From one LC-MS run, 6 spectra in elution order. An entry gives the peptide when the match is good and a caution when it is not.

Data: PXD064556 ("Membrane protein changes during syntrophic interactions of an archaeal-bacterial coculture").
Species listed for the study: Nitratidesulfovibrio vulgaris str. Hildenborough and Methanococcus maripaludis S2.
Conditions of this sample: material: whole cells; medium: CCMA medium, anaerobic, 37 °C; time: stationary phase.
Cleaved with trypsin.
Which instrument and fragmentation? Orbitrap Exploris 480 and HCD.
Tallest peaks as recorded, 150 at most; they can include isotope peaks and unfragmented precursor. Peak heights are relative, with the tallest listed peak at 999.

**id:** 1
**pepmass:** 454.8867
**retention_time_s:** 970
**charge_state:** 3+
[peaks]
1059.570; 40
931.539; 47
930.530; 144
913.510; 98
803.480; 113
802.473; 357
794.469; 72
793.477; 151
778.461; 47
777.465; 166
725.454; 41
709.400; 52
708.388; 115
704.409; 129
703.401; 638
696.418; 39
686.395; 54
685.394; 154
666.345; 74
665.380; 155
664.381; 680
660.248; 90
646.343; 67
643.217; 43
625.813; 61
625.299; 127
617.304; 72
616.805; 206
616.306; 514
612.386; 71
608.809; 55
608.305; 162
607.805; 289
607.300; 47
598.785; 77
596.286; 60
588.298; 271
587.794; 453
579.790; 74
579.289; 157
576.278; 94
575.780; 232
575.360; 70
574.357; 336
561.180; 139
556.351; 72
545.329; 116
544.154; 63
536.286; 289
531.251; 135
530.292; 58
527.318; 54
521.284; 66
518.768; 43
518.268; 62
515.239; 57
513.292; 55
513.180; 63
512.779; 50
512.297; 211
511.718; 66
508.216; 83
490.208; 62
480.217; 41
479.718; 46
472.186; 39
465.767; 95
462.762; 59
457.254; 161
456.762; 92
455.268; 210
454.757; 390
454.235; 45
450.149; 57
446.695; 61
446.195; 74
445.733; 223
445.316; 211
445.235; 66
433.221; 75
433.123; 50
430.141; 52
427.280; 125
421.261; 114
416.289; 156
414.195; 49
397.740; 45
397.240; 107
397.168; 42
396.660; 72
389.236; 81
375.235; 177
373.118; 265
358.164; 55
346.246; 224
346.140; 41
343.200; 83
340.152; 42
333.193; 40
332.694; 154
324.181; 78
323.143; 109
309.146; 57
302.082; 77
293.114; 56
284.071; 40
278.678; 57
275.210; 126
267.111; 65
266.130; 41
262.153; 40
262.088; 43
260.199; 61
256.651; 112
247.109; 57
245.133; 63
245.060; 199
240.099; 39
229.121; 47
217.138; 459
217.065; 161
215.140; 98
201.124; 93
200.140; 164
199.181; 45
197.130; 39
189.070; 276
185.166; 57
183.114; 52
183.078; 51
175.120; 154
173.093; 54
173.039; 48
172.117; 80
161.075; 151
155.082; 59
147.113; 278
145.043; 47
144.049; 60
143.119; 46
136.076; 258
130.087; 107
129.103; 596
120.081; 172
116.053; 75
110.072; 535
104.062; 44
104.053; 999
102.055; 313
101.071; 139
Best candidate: unidentified

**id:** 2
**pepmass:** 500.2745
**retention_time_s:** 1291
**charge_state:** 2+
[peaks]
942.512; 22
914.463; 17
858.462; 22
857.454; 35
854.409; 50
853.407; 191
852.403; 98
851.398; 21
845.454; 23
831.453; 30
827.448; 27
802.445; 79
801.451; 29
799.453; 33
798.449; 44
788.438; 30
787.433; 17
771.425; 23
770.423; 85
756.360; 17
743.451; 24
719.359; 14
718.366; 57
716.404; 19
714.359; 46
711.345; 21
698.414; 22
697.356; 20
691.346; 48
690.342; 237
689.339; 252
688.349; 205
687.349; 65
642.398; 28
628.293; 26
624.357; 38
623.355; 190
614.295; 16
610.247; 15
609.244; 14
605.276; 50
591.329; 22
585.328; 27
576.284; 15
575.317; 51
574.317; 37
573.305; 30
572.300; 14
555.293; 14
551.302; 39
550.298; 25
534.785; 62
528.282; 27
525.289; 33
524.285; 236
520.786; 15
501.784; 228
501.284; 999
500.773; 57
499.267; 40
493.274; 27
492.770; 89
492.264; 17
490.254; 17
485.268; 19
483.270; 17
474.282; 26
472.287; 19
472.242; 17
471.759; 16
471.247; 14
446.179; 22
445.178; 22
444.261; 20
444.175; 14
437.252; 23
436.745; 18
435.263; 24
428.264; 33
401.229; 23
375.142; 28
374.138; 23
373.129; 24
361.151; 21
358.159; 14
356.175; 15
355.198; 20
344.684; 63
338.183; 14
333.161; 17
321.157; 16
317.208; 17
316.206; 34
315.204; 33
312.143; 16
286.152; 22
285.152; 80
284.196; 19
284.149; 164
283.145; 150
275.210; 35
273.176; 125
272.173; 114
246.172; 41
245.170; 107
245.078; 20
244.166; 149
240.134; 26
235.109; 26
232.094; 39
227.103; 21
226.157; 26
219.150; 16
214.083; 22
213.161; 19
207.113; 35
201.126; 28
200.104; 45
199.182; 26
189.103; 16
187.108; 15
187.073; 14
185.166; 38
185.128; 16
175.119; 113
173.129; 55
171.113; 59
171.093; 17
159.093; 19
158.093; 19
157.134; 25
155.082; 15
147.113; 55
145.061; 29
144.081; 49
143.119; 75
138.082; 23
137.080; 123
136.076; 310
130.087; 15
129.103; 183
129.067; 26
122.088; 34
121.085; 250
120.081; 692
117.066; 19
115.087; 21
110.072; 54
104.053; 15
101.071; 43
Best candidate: GAAIHDFLR
Confidence in the match: 70%
Fragment assignments:
- 120.081: immonium F
- 283.145: b6²⁺
- 175.119: y1
- 687.349: y5
- 110.072: immonium H
- 200.104: b3
- 101.071: a2
- 129.067: b2
- 550.298: y4
- 435.263: y3
- 942.512: y8
- 158.093: y1-NH3
- 471.759: y8²⁺

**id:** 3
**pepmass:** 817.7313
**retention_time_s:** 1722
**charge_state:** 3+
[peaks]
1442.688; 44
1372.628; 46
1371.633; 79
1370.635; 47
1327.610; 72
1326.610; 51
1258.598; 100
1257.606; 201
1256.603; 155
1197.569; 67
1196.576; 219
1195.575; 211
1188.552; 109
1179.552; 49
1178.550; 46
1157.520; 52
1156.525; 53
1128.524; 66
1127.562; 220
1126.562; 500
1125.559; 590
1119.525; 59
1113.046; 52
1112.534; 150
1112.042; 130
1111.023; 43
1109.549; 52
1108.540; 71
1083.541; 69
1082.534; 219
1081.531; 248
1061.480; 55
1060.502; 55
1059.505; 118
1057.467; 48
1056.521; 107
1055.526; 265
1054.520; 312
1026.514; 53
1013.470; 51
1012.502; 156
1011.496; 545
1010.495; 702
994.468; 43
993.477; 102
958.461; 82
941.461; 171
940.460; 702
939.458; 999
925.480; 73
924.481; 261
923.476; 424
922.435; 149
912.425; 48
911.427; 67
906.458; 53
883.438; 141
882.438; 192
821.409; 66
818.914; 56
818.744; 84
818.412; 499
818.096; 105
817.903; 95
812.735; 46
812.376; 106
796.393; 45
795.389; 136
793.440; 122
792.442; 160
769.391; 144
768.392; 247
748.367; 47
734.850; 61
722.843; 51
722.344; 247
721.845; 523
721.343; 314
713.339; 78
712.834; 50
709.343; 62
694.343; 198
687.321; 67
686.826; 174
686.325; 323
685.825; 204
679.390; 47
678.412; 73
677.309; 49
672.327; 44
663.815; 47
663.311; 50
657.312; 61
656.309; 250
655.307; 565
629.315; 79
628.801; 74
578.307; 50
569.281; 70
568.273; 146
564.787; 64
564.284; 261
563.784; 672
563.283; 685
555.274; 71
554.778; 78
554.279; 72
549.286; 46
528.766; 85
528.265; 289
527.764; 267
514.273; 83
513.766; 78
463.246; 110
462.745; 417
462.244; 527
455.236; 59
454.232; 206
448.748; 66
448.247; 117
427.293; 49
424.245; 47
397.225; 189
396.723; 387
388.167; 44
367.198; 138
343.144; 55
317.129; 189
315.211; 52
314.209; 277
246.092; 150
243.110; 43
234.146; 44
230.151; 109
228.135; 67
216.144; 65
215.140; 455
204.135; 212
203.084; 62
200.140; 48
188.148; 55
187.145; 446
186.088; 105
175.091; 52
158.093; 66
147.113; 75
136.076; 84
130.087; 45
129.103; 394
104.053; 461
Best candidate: no confident match

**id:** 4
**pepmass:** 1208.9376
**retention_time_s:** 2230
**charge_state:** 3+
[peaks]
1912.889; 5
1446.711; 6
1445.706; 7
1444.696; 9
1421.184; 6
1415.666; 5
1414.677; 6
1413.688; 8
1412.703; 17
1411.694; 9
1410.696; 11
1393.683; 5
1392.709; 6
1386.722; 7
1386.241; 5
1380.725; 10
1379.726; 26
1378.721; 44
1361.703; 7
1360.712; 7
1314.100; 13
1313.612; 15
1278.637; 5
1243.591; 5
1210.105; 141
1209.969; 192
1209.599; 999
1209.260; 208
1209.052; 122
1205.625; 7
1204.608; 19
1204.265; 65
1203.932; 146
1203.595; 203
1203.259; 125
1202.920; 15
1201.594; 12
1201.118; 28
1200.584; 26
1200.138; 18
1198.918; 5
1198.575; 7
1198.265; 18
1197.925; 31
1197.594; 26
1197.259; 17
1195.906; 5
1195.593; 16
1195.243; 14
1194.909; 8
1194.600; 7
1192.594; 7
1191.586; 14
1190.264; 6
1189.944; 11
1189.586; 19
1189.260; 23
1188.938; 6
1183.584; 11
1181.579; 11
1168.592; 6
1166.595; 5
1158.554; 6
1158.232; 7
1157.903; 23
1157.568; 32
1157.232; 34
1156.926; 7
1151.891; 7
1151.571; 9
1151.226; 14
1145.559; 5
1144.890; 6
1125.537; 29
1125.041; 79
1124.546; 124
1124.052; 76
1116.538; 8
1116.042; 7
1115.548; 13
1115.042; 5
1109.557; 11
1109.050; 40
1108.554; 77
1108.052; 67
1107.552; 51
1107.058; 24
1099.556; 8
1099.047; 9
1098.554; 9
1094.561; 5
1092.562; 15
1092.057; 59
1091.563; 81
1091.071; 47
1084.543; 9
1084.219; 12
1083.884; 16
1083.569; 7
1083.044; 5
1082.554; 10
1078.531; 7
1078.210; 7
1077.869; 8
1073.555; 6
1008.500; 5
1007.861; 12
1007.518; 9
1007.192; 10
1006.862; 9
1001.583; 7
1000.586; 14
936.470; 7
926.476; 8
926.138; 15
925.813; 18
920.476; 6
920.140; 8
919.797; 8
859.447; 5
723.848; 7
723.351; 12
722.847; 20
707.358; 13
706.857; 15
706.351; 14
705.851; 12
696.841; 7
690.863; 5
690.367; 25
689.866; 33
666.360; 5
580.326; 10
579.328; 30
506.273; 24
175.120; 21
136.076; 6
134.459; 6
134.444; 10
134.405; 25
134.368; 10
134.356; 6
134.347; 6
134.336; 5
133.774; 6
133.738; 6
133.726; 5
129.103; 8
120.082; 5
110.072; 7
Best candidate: no reliable match

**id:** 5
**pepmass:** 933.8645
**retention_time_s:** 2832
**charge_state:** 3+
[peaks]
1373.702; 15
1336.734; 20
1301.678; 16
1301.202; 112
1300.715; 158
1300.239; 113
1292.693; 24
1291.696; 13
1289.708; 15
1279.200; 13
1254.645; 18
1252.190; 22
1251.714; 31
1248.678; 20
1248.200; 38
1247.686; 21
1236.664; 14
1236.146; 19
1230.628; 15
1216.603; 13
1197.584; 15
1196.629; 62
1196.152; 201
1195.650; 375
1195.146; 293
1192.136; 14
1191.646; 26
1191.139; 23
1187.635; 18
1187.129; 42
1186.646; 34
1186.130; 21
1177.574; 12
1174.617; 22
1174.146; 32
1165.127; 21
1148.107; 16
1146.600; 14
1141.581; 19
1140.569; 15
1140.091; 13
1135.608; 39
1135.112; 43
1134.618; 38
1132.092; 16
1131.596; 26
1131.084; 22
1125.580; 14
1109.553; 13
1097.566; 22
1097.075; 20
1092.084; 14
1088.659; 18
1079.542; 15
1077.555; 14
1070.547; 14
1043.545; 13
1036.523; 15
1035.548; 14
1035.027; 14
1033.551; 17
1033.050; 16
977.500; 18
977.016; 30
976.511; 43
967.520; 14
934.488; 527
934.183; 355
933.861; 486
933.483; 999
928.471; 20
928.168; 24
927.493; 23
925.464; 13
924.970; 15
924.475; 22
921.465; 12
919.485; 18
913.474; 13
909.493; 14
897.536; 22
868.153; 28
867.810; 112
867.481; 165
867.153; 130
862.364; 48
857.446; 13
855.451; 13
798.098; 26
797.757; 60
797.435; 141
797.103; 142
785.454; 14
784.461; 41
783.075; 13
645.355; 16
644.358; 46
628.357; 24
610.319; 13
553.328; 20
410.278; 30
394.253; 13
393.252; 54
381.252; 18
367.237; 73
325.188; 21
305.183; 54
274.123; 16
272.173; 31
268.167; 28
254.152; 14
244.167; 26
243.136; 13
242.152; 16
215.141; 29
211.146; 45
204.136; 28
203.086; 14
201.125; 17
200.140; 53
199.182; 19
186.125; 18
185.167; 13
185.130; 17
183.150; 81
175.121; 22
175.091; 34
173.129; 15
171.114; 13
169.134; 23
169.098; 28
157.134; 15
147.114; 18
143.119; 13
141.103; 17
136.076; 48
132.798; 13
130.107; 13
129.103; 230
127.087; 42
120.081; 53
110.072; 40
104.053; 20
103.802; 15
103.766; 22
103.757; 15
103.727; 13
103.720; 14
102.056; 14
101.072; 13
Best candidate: none found

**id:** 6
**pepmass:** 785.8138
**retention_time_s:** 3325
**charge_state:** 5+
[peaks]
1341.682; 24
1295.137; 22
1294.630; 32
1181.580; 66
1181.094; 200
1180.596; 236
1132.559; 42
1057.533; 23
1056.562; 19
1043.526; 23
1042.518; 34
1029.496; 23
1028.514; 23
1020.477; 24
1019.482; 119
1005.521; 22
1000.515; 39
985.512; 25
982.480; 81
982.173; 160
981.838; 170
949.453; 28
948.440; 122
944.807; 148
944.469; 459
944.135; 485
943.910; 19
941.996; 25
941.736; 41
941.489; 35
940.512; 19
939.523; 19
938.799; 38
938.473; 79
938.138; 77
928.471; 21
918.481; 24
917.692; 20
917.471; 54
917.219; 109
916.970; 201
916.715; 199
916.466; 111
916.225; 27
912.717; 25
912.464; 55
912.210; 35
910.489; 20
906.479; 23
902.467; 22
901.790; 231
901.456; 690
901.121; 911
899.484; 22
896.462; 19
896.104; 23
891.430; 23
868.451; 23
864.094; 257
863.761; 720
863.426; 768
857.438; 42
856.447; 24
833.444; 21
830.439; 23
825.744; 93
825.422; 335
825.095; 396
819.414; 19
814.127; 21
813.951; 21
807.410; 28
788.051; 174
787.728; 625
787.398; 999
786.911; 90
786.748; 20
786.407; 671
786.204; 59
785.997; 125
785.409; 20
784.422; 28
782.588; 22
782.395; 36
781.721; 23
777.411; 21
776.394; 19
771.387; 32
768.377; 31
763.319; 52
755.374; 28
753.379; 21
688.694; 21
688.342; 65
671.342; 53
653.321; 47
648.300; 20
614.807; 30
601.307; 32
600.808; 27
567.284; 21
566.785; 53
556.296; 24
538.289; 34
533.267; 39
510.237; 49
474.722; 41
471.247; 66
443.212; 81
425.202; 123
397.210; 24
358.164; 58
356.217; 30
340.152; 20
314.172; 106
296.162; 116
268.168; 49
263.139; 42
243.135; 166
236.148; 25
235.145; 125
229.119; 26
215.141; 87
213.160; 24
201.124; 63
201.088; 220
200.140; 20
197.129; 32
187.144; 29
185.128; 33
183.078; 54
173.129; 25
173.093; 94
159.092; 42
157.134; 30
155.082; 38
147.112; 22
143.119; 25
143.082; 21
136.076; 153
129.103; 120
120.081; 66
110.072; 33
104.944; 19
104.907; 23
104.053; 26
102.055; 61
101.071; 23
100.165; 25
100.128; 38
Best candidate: none found